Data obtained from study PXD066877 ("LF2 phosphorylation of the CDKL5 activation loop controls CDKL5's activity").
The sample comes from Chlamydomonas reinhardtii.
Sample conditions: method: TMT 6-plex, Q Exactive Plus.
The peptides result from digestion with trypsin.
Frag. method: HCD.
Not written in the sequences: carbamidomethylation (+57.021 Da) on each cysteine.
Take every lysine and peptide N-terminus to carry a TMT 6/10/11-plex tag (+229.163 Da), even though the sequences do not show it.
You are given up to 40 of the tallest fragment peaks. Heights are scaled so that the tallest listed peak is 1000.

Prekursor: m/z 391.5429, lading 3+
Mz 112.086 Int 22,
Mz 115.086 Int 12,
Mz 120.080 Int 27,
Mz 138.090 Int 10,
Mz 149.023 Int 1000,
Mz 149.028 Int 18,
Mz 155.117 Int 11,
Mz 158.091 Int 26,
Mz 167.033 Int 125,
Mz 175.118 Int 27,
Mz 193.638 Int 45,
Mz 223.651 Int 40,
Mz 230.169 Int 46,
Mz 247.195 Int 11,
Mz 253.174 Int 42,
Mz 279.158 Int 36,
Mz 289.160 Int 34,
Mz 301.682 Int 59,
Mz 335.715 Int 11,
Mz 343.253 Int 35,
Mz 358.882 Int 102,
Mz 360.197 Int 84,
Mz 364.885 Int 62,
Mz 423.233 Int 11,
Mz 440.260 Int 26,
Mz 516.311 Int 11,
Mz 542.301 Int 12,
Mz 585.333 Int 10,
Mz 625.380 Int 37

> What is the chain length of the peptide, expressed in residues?
8 residues in total.

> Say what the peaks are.
358.882 is precursor-H3PO4³⁺, 360.197 is y4, 301.682 is b3-H3PO4²⁺, 230.169 is whole tag, 193.638 is b1²⁺, 289.160 is y3, 175.118 is y1, 120.080 is Imm-F, 158.091 is y1-NH3, 112.086 is Imm-R-NH3, 542.301 is y6-H3PO4, 516.311 is b2-NH3

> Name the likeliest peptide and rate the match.
RFS[Phospho]IAGGR
Reliability: high
Lower-ranked matches: nothing close

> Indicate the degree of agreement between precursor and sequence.
+0.2 ppm, based on a calculated m/z of 391.5428.